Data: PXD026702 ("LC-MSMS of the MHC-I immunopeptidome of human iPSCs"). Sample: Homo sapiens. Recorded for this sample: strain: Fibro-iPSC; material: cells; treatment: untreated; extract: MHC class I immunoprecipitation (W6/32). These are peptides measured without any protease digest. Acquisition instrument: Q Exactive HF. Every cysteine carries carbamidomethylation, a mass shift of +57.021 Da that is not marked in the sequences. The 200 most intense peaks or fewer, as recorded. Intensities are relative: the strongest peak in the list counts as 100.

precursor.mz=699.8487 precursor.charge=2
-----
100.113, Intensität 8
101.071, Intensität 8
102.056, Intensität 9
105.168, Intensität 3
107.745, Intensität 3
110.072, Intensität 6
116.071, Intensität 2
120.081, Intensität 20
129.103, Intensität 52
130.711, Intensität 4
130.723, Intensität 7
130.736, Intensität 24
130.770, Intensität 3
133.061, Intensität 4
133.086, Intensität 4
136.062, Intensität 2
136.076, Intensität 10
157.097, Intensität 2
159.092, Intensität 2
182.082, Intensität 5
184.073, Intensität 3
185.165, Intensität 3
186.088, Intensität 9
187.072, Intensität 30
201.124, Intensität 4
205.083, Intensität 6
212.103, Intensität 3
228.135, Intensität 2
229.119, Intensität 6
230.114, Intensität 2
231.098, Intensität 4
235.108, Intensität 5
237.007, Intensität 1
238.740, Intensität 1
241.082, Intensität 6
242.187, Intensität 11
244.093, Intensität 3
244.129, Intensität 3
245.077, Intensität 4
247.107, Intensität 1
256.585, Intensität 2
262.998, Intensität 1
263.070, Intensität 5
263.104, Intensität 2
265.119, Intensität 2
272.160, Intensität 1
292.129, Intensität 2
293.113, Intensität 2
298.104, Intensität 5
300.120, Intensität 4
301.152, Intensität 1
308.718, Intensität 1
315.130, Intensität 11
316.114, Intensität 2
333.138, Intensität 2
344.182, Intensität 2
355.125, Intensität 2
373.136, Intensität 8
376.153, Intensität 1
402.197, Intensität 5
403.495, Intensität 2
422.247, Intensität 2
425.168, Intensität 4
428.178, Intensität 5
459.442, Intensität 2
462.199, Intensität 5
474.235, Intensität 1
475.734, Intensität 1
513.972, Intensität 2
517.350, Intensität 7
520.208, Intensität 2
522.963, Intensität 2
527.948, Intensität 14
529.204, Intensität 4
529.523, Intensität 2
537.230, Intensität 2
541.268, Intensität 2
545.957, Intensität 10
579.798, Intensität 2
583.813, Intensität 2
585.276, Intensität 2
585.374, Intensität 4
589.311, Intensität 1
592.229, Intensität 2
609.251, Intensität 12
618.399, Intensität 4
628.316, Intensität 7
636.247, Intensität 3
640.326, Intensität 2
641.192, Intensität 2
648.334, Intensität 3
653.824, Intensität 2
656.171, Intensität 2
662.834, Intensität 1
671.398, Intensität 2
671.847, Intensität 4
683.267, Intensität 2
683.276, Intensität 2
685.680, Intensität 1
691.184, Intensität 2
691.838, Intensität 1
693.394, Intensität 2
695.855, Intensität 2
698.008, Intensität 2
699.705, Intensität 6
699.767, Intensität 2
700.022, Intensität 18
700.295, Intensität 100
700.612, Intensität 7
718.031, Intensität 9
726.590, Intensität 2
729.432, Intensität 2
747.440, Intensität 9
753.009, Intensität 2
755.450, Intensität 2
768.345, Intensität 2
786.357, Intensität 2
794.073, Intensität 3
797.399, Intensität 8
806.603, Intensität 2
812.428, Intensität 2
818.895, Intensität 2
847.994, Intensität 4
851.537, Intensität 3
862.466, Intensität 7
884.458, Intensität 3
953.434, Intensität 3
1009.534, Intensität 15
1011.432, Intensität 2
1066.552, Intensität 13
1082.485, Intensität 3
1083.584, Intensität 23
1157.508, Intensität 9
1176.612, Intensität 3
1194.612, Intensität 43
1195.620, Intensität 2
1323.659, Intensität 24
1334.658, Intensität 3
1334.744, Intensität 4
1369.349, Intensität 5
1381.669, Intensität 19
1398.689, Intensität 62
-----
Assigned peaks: [(205.083, "y2 +EG"), (333.138, "y3 +Q"), (537.230, "y5 +FG"), (1157.508, "y10"), (242.187, "b2 +LK"), (517.350, "b4 +KF"), (618.399, "b5 +T"), (747.440, "b6 +E"), (862.466, "b7 +D"), (1009.534, "b8 +F"), (1066.552, "b9 +G"), (1194.612, "b10 +Q"), (1323.659, "b11 +E"), (187.072, "y2-H2O"), (315.130, "y3-H2O"), (316.114, "y3-NH3"), (373.136, "y4-NH3"), (520.208, "y5-NH3"), (729.432, "b6-H2O"), (1176.612, "b10-H2O"), (653.824, "b11-NH3 2+"), (1398.689, "precursor"), (462.199, "int FGQE"), (101.071, "imm(Q)"), (102.056, "imm(E)"), (120.081, "imm(F)"), (1195.620, "b10 iso1")]
Interpretation: LKKFTEDFGQEG
Confidence in the match: 0.99
Formula: C63H95N15O21
Calculated monoisotopic mass: 1397.6827 Da
Mass error: +0.1 ppm
Explained intensity: 35%
Protein's organism: Homo sapiens